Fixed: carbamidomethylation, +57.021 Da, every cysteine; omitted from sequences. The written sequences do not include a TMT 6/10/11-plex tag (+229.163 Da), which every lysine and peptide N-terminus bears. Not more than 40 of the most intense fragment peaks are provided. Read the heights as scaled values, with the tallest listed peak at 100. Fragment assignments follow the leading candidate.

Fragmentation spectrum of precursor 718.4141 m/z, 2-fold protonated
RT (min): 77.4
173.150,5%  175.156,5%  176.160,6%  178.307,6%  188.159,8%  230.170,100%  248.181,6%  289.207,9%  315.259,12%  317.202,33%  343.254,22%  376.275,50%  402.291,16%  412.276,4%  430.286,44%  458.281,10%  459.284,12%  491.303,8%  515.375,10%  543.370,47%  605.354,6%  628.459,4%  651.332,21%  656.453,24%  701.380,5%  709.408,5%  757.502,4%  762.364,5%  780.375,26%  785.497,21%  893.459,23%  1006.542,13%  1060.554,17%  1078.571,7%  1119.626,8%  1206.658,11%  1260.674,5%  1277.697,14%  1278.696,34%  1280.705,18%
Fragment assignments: {"376.275": "y1", "491.303": "y2", "651.332": "y3", "780.375": "y4", "893.459": "y5", "1006.542": "y6", "1119.626": "y7", "317.202": "b1", "430.286": "b2", "543.370": "b3", "656.453": "b4", "785.497": "b5", "1060.554": "b7", "762.364": "y4-H2O", "412.276": "b2-H2O", "289.207": "a1", "402.291": "a2", "515.375": "a3", "628.459": "a4", "757.502": "a5", "709.408": "prec-H2O²⁺", "230.170": "cleaved tag"}
Proposed sequence: SLLLECDK
Certainty: 99%
Competing matches: none close
Calculated mass: 1434.8158 Da; Error: -1.5 ppm; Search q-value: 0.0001; Protein's organism: Mus musculus; Measured neutral mass: 1434.814 Da

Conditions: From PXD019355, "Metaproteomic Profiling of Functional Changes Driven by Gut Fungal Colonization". organism=Mus musculus. Sample details: material: jejunal tissue. The proteins had been digested by trypsin. Fragment spectra were generated by HCD and measured on Orbitrap Fusion Lumos.